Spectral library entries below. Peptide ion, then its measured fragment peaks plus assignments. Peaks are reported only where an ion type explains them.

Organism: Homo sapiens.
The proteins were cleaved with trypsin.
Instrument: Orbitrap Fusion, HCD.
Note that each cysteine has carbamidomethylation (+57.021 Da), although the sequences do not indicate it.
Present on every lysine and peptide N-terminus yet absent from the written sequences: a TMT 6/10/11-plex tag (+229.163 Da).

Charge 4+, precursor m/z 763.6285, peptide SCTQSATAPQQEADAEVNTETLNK
198.087 10 (internal QS-H2O)
198.123 10 (internal PQ-CO)
216.097 12 (internal QS)
226.118 37 (internal PQ)
230.170 51 (intact tag)
258.107 11 (internal QE)
354.176 29 (internal PQQ)
376.275 41 (y(1))
388.184 21 (internal TQSA)
473.292 10 (y(2)-NH3)
477.232 11 (b(2))
483.222 25 (internal PQQE)
490.318 100 (y(2))
554.255 11 (internal PQQEA)
578.279 20 (b(3))
603.401 39 (y(3))
669.281 18 (internal PQQEAD)
704.450 53 (y(4))
706.335 38 (b(4))
775.362 12 (b(5)-H2O)
793.369 27 (b(5))
833.493 19 (y(5))
864.408 30 (b(6))
947.445 21 (b(7)-H2O)
965.456 46 (b(7))
1008.496 12 (a(8))
1018.481 21 (b(8)-H2O)
1036.492 54 (b(8))
1048.586 15 (y(7))
Confidence in the match: firm